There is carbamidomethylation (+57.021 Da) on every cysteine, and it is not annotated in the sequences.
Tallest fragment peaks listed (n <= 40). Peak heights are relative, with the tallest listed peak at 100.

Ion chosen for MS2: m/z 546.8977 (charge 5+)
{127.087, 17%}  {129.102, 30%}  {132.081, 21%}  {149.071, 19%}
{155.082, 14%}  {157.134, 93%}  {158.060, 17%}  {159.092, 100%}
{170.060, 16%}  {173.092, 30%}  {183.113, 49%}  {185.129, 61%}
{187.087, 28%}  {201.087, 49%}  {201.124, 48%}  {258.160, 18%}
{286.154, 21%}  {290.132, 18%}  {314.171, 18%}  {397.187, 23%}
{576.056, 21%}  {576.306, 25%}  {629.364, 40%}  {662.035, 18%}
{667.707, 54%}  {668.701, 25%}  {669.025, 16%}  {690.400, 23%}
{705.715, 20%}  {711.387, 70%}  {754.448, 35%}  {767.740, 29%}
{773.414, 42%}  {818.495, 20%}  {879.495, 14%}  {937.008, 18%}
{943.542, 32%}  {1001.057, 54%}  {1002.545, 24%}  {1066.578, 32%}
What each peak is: 690.400 is y11++ | 754.448 is y12++ +K | 818.495 is y13++ +K | 943.542 is y15++ +SY | 629.364 is y15+++ | 1001.057 is y16++ +D | 667.707 is y16+++ | 1066.578 is y17++ +M | 711.387 is y17+++ | 773.414 is y18+++ +W | 185.129 is b2 +LA | 314.171 is b3 +E | 129.102 is y1-H2O | 201.124 is y2-NH3 | 157.134 is a2 | 173.092 is AE-CO internal | 201.087 is AE internal | 258.160 is VW-CO internal | 286.154 is VW internal | 159.092 is immonium W
Ranked matches:
#1 LAEVWMDSYKKIFYRRNLQAAK	very likely
Chemical formula: C126H196N34O32S; Monoisotopic mass: 2729.4476 Da; Mass error: +1.7 ppm; Matched intensity: 67%; Backbone bonds with an ion: 9 of 21; Protein: Polypeptide N-acetylgalactosaminyltransferase 6 (GALNT6, Q8NCL4); Protein positions: 431-452; Protein's organism: Homo sapiens; Order taken from the database: L1-A2, S8-Y9, I12-K22

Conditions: In terms of species, the sample is from Homo sapiens. Digestion: trypsin. Ion dissociation was performed by HCD.